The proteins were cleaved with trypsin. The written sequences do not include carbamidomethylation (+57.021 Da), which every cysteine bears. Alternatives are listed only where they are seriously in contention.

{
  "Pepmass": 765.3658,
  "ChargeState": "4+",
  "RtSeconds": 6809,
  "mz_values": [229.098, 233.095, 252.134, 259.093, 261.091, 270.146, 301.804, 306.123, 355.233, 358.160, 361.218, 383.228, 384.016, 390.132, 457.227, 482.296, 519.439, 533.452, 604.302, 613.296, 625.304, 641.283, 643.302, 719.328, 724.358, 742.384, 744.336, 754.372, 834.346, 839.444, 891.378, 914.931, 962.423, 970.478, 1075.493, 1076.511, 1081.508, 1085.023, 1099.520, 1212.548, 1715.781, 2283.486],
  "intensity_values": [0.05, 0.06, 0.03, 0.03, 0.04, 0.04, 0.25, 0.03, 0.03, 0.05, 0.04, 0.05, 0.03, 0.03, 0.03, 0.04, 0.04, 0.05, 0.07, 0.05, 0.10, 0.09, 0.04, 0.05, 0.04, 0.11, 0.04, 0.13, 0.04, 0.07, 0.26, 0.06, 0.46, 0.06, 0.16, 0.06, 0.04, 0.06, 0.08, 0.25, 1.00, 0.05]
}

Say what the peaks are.
361.218 y_3 | 604.302 y_5 | 719.328 y_6 | 834.346 y_7 | 891.378 y_8 | 962.423 y_9 | 1075.493 y_10 | 1212.548 y_11 | 744.336 y_13++ | 1715.781 y_15 | 914.931 y_16++ | 261.091 b_2 | 643.302 b_6 | 742.384 b_7 | 970.478 b_9 | 1099.520 b_10 | 625.304 b_6-H2O | 724.358 b_7-H2O | 1081.508 b_10-H2O | 233.095 a_2 | 229.098 int MP | 259.093 int EE | 358.160 int VEE | 383.228 int PTAI | 390.132 int EEM | 457.227 int VVEE | 482.296 int PTAIV | 641.283 int PMFQH | 754.372 int PMFQHL

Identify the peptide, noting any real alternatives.
1) EMPTAIVVEEMIPMFQHLAGDDQDSVR (99%)